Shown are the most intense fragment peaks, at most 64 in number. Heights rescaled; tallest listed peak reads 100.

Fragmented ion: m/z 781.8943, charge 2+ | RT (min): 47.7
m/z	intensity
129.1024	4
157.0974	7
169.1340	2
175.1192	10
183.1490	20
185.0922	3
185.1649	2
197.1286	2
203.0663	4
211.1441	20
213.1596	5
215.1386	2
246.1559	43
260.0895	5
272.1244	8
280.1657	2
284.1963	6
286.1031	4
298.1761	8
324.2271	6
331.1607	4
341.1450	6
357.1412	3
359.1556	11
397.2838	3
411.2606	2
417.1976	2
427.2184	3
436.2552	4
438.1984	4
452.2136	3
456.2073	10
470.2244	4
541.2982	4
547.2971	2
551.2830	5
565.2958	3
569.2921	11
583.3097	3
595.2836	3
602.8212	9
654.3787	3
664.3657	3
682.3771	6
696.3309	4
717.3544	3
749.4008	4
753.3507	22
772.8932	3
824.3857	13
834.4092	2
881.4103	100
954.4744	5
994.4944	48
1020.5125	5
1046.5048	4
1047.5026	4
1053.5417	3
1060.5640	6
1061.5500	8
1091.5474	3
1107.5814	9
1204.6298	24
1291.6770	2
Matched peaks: 175.1192 (y_1+) | 246.1559 (y_2+) | 595.2836 (y_5+) | 696.3309 (y_6+) | 753.3507 (y_7+) | 824.3857 (y_8+) | 881.4103 (y_9+) | 994.4944 (y_10+) | 1107.5814 (y_11+) | 1204.6298 (y_12+) | 602.8212 (y_12++) | 1291.6770 (y_13+) | 157.0974 (b_2+) | 272.1244 (b_3+) | 359.1556 (b_4+) | 456.2073 (b_5+) | 569.2921 (b_6+) | 682.3771 (b_7+) | 341.1450 (b_4-H2O+) | 438.1984 (b_5-H2O+) | 551.2830 (b_6-H2O+) | 664.3657 (b_7-H2O+) | 129.1024 (a_2+) | 331.1607 (a_4+) | 541.2982 (a_6+) | 654.3787 (a_7+) | 772.8932 (prec-H2O++) | 183.1490 (int(PI-CO)) | 185.0922 (int(SP)) | 203.0663 (int(DS)) | 211.1441 (int(PI)) | 260.0895 (int(GDS)) | 280.1657 (int(SPI-H2O)) | 284.1963 (int(IIG)) | 298.1761 (int(SPI)) | 324.2271 (int(PII)) | 357.1412 (int(GDSP)) | 411.2606 (int(SPII))
Putative peptide: VGDSPIIGAGTYADAR
How sure: 99%
Modifications: none; Elemental formula: C67H107N19O24; Calculated monoisotopic mass: 1561.7736 Da; Precursor error: +0.3 ppm; Intensity explained: 84%; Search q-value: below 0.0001; Species: Myxococcus xanthus; Neutral mass: 1561.774 Da; Order not fixed by the main ion series: V1-G2, Y12-D14

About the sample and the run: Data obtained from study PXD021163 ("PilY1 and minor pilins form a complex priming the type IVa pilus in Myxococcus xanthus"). The biological source of the sample is Myxococcus xanthus DK 1622. Proteolytic enzyme: trypsin. The instrument was Q Exactive.